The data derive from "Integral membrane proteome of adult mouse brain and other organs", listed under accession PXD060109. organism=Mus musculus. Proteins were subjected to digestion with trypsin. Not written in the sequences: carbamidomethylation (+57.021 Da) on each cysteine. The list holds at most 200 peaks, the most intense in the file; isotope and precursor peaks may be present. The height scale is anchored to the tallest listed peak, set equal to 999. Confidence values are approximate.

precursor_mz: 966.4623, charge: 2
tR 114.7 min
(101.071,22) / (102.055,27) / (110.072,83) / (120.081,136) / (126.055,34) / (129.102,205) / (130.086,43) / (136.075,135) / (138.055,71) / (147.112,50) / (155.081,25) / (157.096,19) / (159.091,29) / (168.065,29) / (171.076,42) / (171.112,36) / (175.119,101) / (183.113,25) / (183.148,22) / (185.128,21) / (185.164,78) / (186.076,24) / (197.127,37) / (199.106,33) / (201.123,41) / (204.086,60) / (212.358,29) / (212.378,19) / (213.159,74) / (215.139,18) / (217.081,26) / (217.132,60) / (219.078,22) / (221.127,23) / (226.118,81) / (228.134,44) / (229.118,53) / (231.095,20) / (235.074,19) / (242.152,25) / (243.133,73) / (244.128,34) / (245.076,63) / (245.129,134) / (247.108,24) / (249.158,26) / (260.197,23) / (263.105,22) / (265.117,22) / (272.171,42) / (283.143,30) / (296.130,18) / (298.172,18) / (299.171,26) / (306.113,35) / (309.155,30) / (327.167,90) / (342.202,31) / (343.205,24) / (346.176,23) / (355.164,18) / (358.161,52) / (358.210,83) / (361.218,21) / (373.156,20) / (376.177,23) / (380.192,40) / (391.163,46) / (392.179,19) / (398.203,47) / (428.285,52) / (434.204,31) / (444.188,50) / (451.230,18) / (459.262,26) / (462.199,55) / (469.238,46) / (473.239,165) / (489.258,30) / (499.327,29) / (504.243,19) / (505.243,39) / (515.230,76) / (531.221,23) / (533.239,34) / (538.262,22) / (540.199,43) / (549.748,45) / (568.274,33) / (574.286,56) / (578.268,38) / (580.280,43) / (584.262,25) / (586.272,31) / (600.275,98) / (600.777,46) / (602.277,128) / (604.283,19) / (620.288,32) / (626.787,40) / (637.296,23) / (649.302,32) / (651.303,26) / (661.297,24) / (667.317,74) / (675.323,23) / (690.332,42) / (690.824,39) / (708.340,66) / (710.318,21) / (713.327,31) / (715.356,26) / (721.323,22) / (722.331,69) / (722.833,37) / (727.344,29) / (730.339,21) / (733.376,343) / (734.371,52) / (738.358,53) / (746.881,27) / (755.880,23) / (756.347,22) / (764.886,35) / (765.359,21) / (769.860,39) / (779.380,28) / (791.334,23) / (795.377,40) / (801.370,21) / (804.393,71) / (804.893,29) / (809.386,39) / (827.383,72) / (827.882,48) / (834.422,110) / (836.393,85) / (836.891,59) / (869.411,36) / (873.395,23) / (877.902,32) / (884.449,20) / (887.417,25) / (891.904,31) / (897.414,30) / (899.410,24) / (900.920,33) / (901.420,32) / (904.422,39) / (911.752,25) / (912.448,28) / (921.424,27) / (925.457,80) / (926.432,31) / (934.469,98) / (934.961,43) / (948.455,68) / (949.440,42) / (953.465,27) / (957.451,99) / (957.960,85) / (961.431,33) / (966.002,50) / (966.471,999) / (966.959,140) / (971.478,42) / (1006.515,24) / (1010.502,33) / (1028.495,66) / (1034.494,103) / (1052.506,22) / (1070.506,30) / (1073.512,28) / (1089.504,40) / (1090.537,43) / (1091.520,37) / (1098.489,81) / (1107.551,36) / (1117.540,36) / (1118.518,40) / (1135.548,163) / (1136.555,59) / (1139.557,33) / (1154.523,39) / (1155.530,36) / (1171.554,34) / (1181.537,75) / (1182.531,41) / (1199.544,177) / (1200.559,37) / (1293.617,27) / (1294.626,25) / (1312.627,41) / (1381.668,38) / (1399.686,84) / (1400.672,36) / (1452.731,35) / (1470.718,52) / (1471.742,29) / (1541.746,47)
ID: KS(fo)M(ox)AASGNLGHTPFLDEL (confidence 75%); (fo)-KSM(ox)AASGNLGHTPFLDEL (confidence 10%)
Too few site-determining ions to place the modification firmly.
Measured neutral mass: 1930.910 Da
Ion assignments for the leading candidate: imm E at 102.055, imm H at 110.072, imm F at 120.081, b2-H2O at 226.118, y2-H2O at 243.133, b2 at 244.128, b3-CH4SO at 327.167, int TPF at 346.176, y3-H2O at 358.161, int PFL at 358.210, b3-H2O at 373.156, y3 at 376.177, b3 at 391.163, b4-CH4SO at 398.203, a4 at 434.204, b4-H2O at 444.188, int TPFL at 459.262, b4 at 462.199, b5-CH4SO at 469.238, int PFLD at 473.239, y4 at 489.258, a5 at 505.243, b5-H2O at 515.230, b5 at 533.239, b11++ at 549.748, b12++ at 600.275, b12++ M+1 at 600.777, int PFLDE at 602.277, b14-H2O++ at 713.327, y6-H2O at 715.356, b14++ at 722.331, b14++ M+1 at 722.833, y14-NH3++ at 727.344, y6 at 733.376, b15-H2O++ at 769.860, b8 at 791.334, b16-H2O++ at 827.383, b16-H2O++ M+1 at 827.882, y7 at 834.422, b16++ at 836.393, b16++ M+1 at 836.891, b17-H2O++ at 891.904, b17++ at 900.920, b17++ M+1 at 901.420, b9 at 904.422, y8-H2O at 953.465, p-H2O++ at 957.451, p-H2O++ M+1 at 957.960, b10 at 961.431, y8 at 971.478, y9-H2O at 1010.502, y9 at 1028.495, b11-CH4SO at 1034.494, a11 at 1070.506, b11 at 1098.489, b12-CH4SO at 1135.548, b12-CH4SO M+1 at 1136.555, a12 at 1171.554, b12-H2O at 1181.537, b12-H2O M+1 at 1182.531, b12 at 1199.544, y12 at 1312.627, y13-H2O at 1381.668, y13 at 1399.686, y14-H2O at 1452.731, y14 at 1470.718, y15 at 1541.746